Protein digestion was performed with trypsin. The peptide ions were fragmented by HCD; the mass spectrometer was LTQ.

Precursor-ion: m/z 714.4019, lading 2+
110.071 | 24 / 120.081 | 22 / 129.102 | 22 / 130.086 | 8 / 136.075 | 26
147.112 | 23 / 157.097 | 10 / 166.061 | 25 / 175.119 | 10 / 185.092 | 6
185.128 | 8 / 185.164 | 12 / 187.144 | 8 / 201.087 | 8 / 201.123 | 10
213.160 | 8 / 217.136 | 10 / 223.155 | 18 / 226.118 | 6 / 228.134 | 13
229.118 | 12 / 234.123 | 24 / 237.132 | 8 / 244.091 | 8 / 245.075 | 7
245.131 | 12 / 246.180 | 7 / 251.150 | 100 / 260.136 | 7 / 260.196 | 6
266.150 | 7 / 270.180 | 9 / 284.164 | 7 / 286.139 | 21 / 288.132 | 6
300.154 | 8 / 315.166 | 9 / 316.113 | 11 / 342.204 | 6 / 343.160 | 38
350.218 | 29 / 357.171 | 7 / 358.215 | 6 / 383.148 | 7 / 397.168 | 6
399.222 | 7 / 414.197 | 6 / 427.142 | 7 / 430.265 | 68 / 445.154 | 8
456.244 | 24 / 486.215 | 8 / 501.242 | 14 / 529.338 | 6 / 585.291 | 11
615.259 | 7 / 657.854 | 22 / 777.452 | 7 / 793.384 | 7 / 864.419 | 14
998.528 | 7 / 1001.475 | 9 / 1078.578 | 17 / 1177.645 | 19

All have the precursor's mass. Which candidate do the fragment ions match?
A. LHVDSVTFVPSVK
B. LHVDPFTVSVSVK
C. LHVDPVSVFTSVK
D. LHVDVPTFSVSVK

Answer: A

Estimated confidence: 99%
Ion assignments:
110.071 immonium H
120.081 immonium F
129.102 y1-H2O
130.086 y1-NH3
147.112 y1
157.097 internal-PS-CO
185.092 internal-PS
201.123 internal-VT
223.155 a2
237.132 internal-HV
246.180 y2
251.150 b2
350.218 b3
430.265 y4
529.338 y5
657.854 y12^2+
777.452 y7
998.528 b9
1078.578 y10
1177.645 y11